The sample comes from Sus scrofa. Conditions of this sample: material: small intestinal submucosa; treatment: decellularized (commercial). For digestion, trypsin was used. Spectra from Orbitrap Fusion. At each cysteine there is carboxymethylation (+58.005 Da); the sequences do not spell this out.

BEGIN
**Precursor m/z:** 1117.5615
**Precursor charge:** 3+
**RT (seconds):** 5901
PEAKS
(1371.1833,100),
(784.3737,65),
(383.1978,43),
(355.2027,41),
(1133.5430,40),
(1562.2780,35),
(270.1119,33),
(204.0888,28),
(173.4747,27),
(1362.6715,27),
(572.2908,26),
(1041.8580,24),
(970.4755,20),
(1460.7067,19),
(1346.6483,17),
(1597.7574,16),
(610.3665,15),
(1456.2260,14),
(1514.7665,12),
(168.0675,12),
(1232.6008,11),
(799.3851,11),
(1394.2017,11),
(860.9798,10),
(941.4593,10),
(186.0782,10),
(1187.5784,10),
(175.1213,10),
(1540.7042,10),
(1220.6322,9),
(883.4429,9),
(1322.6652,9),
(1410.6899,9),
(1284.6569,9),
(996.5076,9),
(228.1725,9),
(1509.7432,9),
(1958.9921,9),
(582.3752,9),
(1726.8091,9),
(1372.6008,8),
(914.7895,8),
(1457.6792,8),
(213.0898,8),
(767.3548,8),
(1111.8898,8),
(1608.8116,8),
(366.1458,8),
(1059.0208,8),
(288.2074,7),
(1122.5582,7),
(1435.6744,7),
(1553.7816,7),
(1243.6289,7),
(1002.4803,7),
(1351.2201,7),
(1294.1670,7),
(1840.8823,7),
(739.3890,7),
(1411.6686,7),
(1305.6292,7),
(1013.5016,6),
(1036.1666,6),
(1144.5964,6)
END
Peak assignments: {"y(1)": 175.1213, "y(4)": 572.2908, "y(6)": 784.3737, "y(7)": 883.4429, "y(8)": 970.4755, "y(9)": 1133.5430, "y(10)": 1232.6008, "y(11)": 1346.6483, "y(12)": 1460.7067, "y(13)": 1597.7574, "y(13)^2": 799.3851, "y(14)": 1726.8091, "y(18)^2": 1122.5582, "y(20)^2": 1243.6289, "y(22)^2": 1322.6652, "y(23)^2": 1371.1833, "y(25)^2": 1456.2260, "y(27)^2": 1562.2780, "y(27)^3": 1041.8580, "b(2)": 228.1725, "b(6)": 610.3665, "y(23)-NH3^2": 1362.6715, "PD internal": 213.0898, "PDG internal": 270.1119, "GLPS internal": 355.2027, "PDGL internal": 383.1978}
Ranked matches:
1) KVPDGLPSALEQLYLEHNNVYSVPDSYFR: firm, 99%
Calculated mass: 3349.6619 Da
Precursor error: +0.2 ppm
Intensity explained: 64%
Backbone bonds with an ion: 17 of 28
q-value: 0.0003
Precursor neutral mass: 3349.663 Da
Stretches of unproven order: K1-V2, P3-D4, G5-L6, S8-A9, L10-E11, Q12-L15, P24-D25, S26-F28